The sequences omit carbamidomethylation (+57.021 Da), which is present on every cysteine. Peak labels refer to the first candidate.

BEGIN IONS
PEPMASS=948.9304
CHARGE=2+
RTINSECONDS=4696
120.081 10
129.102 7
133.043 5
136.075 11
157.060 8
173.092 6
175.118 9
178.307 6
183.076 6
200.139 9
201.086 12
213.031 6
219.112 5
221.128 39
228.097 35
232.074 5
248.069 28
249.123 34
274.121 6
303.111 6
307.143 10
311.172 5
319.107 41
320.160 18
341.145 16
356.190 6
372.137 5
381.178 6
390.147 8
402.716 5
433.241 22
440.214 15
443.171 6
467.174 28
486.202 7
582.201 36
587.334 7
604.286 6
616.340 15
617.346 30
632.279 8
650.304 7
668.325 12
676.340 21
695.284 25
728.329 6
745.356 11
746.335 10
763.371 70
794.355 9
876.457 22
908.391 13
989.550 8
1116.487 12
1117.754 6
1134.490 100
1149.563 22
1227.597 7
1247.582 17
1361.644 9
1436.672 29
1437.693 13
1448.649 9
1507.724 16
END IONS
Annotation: y2 = 307.143, y3 = 467.174, y4 = 582.201, y5 = 695.284, y6 = 794.355, y7 = 908.391, y9 = 1134.490, y10 = 1247.582, y12 = 1448.649, b2 = 249.123, b3 = 320.160, y1-H2O = 129.102, y9-H2O = 1116.487, b7-H2O = 745.356, b7-NH3 = 746.335, a2 = 221.128, AE-CO internal = 173.092, AE-H2O internal = 183.076, AE internal = 201.086, FA internal = 219.112, PEN internal = 341.145, PENV internal = 440.214, PENVLD internal = 668.325, imm F = 120.081, imm C(cam) = 133.043
Proposed sequence: TFAESNLPENVLDCCK
ID confidence: confident
Molecular formula: C79H125N21O29S2
Cleavages seen: 11 of 15
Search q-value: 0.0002
Stretches of unproven order: T1-F2, S5-N6, P8-E9, C15-K16

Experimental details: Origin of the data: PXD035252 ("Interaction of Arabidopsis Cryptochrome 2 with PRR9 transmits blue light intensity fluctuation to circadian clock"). organism=Arabidopsis thaliana. The digesting enzyme was trypsin. The measurements used Orbitrap Fusion Lumos as the mass spectrometer and HCD for fragmentation.